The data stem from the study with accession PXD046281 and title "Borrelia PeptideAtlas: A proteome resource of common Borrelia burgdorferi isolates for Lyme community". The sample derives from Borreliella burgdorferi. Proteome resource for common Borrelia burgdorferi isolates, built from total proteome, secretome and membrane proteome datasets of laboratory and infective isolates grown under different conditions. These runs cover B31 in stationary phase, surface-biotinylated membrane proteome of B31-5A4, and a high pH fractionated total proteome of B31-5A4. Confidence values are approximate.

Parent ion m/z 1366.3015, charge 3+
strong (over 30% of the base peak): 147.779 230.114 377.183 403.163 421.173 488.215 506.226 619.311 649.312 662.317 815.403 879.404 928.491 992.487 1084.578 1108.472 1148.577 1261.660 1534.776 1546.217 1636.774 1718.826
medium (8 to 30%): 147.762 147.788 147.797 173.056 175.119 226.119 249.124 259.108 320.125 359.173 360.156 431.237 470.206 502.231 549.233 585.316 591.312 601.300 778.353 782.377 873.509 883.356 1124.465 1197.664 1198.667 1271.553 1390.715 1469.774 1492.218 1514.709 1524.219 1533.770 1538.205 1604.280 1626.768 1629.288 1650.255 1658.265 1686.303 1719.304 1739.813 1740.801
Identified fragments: none
Peptide: no confident match
Neutral mass: 4095.883 Da